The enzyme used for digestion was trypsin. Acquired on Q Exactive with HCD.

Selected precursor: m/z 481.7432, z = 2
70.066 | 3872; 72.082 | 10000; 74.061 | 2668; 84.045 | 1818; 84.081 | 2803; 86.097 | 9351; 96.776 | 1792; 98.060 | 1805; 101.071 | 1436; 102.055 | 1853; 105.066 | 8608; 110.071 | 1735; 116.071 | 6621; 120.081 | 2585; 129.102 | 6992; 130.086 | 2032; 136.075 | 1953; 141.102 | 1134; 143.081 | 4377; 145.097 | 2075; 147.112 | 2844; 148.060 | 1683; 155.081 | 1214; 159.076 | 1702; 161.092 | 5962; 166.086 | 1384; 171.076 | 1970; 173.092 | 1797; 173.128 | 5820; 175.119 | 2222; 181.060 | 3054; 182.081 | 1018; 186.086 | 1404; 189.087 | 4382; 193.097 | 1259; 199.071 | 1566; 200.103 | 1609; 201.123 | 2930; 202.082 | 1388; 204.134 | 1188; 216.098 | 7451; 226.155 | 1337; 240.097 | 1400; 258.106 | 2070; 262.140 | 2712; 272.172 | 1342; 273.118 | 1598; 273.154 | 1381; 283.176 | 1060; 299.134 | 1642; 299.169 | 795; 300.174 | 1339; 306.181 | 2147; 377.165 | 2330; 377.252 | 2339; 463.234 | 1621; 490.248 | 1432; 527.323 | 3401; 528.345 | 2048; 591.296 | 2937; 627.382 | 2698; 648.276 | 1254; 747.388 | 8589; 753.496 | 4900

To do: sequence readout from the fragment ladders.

Precursor: m/z 481.7432; charge: 2+; neutral mass: 961.472 Da.

y ions in order from the C-terminus, measured from water plus a proton (19.018):
y1 147.112: +128.094 = K
y2 262.140: +115.028 = D
y3 377.165: +115.025 = D
y4 490.248: +113.083 = L/I
y5 591.296: +101.048 = T
y? 747.388: +156.092 = possibly R, or G + V
MH+ minus the last y ion: 215.09 = possibly N + T, or Q + S

b ions, from the N-terminus, starting at a proton (1.007):
b2 216.098: +215.091 = possibly N + T, or Q + S
b3 273.118: +57.020 = G

Joining the ladders at b 273.118 and y 591.296: 99.07 = V

What the steps support is [215.091]GVTLDDK; they leave the rest open. L stands for leucine or isoleucine, which have the same mass.

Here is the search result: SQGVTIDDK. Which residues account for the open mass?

215.091: SQ, 215.091 by calculation
Total: 961.472 Da calculated, 961.472 Da from the precursor.

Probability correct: 99%
Fragment matches:
| m/z | ion |
|---|---|
| 147.11 | y1 |
| 262.14 | y2 |
| 377.17 | y3 |
| 490.25 | y4 |
| 591.30 | y5 |
| 747.39 | y7 |
| 216.10 | b2 |
| 273.12 | b3 |
| 129.10 | y1-H2O |
| 130.09 | y1-NH3 |
| 199.07 | b2-NH3 |
| 72.08 | imm(V) |
| 74.06 | imm(T) |
| 84.05 | imm(Q-NH3) |
| 84.08 | imm(K-NH3) |
| 86.10 | imm(L/I) |
| 101.07 | imm(Q) |